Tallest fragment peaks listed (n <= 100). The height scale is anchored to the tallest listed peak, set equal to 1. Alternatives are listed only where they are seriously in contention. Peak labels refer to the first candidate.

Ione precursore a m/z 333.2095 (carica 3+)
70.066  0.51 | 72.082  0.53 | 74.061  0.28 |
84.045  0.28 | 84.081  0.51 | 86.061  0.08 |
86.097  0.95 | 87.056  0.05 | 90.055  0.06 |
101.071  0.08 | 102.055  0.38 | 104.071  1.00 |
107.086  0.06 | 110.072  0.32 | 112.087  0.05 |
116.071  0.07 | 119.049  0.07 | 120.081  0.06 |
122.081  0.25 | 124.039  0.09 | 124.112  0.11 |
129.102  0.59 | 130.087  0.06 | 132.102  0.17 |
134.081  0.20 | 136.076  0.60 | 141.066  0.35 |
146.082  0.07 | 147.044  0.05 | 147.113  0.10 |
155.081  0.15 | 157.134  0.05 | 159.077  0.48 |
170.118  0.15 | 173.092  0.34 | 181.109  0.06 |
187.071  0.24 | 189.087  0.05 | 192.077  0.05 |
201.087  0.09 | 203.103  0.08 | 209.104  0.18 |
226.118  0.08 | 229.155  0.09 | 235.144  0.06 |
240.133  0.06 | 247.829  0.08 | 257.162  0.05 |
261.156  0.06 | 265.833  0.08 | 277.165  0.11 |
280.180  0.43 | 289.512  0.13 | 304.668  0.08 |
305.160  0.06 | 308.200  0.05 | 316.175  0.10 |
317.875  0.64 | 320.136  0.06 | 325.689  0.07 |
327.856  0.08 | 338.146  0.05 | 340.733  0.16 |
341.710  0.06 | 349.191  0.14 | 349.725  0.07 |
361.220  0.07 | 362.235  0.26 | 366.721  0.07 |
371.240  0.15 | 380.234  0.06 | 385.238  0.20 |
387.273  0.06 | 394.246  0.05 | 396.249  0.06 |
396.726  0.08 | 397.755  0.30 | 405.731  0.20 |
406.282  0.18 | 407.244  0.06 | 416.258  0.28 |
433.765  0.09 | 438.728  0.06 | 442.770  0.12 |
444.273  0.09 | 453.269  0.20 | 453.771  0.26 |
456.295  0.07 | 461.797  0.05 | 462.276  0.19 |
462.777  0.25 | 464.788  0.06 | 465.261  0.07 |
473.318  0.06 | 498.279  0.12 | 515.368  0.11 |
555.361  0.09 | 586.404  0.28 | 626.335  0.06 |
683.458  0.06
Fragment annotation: 132.10 = y1 +L, 229.16 = y2 +P, 456.30 = y4 +RA, 555.36 = y5 +V, 683.46 = y6 +K, 406.28 = y7++ +K, 187.07 = b2 +GE, 349.73 = b6++, 385.24 = b7++ +A, 433.77 = b8++ +P, 461.80 = y8-H2O++, 159.08 = a2, 70.07 = imm. P, 72.08 = imm. V, 84.05 = imm. E-H2O, 84.08 = imm. K-NH3, 86.10 = imm. L/I, 102.06 = imm. E, 112.09 = imm. R-NH3
Proposed peptides:
1. GEKKVRAPL (0.99)
Mods: none | Matched intensity: 29% | Backbone bonds with an ion: 7 of 8 | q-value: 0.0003 | Protein match: Dynactin subunit 4 (DCTN4, Q9UJW0) | Position in protein: 16-24 | Species: Homo sapiens | Neutral mass: 996.607 Da | Residues whose order the peaks leave open: G1-E2

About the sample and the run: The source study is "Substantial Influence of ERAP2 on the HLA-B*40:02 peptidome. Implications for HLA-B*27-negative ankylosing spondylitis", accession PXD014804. Organism of origin: Homo sapiens. Recorded for this sample: strain: HMy2.C1R transfected with HLA-B*40:02; material: B lymphoblastoid cells; extract: HLA class I-bound peptides (W6/32 immunoaffinity, acid elution). Digestion protocol: none (no protease). MS instrument: Q Exactive | fragmentation: HCD.